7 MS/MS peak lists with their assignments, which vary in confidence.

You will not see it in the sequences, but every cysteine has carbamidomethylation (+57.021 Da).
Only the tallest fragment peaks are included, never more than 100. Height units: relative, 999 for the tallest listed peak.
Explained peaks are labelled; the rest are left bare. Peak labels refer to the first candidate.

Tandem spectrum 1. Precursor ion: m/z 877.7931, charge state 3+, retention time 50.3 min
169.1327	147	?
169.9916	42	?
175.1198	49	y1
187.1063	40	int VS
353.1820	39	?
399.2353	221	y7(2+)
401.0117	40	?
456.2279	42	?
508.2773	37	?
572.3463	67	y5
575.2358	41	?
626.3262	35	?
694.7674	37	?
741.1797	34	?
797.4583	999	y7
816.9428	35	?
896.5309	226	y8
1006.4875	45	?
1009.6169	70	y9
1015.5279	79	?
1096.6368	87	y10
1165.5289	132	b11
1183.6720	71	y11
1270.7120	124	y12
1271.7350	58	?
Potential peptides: {"FGTVSVASQQCPVSSSLVPQNGILR": 0.90}

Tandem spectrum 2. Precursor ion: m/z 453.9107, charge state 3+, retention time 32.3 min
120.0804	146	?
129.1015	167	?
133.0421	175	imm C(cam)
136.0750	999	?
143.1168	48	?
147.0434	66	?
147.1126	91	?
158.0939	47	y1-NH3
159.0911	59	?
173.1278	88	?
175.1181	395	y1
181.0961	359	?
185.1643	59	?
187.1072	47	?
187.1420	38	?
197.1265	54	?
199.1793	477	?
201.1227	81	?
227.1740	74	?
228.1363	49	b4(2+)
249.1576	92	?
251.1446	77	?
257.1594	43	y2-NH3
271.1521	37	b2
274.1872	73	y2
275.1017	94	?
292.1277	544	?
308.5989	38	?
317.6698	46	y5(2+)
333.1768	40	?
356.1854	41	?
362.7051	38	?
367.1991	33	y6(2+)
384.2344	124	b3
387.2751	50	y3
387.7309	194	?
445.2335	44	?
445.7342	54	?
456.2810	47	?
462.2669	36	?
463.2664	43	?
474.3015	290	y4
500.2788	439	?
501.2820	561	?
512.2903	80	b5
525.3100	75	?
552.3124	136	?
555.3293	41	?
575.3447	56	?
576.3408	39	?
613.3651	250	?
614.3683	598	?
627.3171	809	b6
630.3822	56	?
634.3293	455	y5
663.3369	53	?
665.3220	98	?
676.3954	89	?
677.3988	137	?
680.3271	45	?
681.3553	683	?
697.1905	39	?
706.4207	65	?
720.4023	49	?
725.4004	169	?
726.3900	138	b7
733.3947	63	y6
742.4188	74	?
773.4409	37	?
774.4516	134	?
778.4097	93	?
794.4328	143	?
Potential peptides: {"RNLAGDVCSIVR": 0.99}

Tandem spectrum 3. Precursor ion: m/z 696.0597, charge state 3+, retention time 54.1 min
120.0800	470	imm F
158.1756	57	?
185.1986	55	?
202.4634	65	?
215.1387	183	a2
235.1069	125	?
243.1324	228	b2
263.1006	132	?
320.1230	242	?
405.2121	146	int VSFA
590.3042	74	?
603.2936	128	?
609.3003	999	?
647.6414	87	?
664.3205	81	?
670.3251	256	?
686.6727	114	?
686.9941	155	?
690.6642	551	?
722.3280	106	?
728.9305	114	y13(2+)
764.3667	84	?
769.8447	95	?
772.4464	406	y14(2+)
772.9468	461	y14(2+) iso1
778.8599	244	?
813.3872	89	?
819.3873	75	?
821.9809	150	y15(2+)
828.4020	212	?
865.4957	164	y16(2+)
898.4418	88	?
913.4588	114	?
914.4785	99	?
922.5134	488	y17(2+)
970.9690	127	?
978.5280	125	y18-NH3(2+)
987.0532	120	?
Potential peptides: {"LENSVSFARPLVLSDIVAR": 0.90}

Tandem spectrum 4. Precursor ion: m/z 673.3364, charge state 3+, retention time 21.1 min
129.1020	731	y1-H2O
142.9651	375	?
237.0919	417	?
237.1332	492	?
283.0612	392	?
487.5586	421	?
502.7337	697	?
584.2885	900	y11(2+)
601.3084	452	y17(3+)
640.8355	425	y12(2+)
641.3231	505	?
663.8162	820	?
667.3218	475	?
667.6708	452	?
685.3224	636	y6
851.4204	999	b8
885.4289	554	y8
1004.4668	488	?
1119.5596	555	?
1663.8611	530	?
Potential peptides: {"TDEGVHVLPGQTVHEGNTK": 0.60}

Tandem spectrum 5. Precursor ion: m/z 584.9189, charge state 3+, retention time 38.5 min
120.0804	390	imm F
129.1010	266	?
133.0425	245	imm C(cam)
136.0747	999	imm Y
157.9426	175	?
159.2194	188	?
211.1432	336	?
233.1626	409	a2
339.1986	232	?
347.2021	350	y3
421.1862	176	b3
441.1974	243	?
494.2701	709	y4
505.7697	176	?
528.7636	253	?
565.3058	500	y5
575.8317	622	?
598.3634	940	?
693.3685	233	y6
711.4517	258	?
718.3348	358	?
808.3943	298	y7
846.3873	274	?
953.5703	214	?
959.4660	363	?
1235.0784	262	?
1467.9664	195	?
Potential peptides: {"IFCSNCYDQAFATR": 0.90}

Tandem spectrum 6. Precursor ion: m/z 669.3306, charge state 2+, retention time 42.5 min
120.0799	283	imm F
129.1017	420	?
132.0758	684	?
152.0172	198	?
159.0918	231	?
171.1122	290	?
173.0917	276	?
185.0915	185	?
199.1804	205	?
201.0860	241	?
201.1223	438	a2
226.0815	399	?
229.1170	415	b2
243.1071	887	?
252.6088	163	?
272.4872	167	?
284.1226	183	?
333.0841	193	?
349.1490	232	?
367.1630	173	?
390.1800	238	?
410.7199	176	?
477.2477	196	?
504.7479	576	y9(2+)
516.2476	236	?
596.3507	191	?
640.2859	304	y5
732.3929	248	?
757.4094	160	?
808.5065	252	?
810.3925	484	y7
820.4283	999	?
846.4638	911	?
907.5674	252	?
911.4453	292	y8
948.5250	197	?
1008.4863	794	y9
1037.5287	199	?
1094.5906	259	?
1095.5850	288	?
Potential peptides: {"DLTPTGIAFCSR": 0.90}

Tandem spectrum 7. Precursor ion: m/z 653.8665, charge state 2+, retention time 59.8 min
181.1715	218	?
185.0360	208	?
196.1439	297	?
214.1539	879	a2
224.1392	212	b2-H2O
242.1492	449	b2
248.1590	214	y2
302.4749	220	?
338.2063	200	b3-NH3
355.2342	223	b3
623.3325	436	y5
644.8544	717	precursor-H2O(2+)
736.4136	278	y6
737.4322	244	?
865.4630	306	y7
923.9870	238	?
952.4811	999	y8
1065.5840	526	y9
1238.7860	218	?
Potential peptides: {"QLLSEIFDITK": 0.99}

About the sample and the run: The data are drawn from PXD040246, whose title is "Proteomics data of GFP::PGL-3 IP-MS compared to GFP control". The analysed material came from Caenorhabditis elegans. Protease for the digest: trypsin. Acquisition: HCD on Orbitrap Exploris 480.